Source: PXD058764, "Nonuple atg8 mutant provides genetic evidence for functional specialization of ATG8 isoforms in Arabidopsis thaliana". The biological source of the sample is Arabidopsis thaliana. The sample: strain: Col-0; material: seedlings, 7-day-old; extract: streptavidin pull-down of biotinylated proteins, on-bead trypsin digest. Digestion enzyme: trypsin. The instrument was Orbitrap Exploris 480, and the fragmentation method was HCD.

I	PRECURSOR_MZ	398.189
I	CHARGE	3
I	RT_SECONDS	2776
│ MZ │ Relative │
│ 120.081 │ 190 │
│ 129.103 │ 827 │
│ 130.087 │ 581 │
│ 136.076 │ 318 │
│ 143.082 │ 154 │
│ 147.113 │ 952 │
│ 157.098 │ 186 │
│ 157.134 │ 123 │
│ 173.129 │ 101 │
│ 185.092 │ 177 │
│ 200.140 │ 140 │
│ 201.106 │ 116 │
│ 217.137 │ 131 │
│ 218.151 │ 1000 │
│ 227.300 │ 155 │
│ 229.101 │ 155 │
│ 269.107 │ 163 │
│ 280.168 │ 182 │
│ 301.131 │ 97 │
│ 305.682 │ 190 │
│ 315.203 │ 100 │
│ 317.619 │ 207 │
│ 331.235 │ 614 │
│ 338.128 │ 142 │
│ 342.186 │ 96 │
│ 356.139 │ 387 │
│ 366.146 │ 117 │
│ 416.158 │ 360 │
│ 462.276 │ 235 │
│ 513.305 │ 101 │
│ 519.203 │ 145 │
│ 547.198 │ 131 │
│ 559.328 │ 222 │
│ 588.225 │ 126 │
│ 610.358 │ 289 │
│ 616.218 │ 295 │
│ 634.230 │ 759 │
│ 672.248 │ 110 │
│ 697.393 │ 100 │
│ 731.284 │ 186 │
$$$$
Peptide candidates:
* SMHYDPMIAK (almost certain, 99%)
Mods: none; Chemical formula: C52H81N13O15S2; Monoisotopic mass: 1191.5417 Da; Observed mass: 1191.545 Da; Cleavage: one end was not made by the enzyme; Order not shown by the fragments: S1-H3
Fragment ions: 218.151: y2+ | 147.113: y1+ | 129.103: y1-H2O+ | 634.230: b5+ | 331.235: y3+ | 130.087: y1-NH3+ | 356.139: b3+ | 416.158: int HYD | 136.076: imm. Y | 616.218: b5-H2O+ | 462.276: y4+ | 559.328: y5+ | 317.619: b5++ | 731.284: b6+ | 280.168: y5++ | 269.107: int MH | 229.101: int PM | 519.203: b4+ | 338.128: b3-H2O+ | 200.140: y2-H2O+ | 547.198: int MHYD | 366.146: b6++ | 201.106: int PM-CO | 301.131: int HY | 342.186: int PMI